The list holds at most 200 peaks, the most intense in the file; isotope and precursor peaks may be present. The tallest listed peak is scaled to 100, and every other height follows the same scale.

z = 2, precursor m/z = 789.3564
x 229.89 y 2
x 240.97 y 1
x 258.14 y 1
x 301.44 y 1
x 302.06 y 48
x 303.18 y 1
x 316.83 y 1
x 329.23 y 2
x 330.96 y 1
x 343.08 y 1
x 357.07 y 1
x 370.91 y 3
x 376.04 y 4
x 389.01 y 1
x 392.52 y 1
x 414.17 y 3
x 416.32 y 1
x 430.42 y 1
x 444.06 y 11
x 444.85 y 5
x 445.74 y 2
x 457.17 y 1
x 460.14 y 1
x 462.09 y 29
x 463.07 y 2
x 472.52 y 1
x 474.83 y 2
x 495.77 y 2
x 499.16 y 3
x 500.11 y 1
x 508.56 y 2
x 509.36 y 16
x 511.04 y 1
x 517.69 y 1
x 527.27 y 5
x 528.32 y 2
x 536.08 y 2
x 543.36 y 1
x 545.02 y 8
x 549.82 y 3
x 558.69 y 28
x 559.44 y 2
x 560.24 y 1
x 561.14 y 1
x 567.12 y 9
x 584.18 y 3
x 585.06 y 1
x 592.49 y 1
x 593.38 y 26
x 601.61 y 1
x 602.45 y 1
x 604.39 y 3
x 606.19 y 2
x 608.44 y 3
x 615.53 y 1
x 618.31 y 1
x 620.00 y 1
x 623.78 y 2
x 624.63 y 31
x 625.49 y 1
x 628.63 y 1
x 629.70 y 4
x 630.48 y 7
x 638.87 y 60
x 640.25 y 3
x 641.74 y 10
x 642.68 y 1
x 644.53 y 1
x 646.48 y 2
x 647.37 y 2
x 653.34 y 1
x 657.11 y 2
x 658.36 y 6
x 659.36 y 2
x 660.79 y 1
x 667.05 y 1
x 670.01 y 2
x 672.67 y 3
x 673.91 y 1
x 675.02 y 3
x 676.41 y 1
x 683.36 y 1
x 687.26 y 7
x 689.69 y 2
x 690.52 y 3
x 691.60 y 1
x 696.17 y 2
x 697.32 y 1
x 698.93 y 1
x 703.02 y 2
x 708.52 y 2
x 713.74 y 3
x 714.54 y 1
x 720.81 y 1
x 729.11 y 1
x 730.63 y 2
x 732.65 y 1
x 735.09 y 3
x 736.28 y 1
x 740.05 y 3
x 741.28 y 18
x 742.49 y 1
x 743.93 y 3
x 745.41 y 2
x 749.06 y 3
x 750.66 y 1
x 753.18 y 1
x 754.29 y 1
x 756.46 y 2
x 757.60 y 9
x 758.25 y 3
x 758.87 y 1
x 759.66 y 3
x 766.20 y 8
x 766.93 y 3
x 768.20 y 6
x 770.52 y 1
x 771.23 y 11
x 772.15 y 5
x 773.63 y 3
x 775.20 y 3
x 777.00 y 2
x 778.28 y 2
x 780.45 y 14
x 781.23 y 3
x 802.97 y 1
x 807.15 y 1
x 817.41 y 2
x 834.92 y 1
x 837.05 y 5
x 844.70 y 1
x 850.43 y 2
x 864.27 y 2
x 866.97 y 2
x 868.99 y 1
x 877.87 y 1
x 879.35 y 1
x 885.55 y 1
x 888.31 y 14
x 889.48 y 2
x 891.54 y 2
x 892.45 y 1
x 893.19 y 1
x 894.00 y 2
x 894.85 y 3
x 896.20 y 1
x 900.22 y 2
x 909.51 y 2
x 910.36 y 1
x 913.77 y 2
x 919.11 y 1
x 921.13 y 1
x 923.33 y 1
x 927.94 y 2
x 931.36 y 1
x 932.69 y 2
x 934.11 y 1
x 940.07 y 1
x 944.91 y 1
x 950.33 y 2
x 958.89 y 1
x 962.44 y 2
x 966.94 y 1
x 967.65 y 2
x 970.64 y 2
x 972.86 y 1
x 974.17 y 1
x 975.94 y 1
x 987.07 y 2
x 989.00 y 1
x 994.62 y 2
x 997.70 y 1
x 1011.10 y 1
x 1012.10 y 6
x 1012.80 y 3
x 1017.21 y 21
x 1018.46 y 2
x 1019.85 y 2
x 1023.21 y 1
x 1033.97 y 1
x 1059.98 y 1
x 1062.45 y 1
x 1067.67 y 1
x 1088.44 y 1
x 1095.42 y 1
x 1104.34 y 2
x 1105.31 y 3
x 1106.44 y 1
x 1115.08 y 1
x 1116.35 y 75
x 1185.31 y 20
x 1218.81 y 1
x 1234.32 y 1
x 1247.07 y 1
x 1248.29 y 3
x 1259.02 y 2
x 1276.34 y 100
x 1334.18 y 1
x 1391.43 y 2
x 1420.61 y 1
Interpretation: [TMT6plex]-ENMHFEVC[Carbamidomethyl]PW [99%]
Modifications: a TMT 6/10/11-plex tag on the N-terminus and carbamidomethylation on C8 | Monoisotopic mass: 1576.7006 Da | Mass error: -1.5 ppm | Share of listed intensity explained: 49% | Species: Mus musculus | Cleavage: one end was not made by the enzyme
Peak identities:
y2	302.06
y3	462.09
y8	1105.31
b4	741.28
b5	888.31
b6	1017.21
b6^2	509.36
b7	1116.35
b7^2	558.69
b8	1276.34
b8^2	638.87
y3-H2O	444.06
precursor-H2O^2	780.45
y3 M+1	463.07
b5 M+1	889.48
y8 M+1	1106.44

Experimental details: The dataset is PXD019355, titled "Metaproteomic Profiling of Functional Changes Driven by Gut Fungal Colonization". The sample comes from Mus musculus. Sample conditions: material: jejunal tissue. Digested with trypsin. The spectra come from Orbitrap Fusion Lumos, and fragmentation was by CID. Fragments were measured at unit resolution, so match them within 0.5 m/z.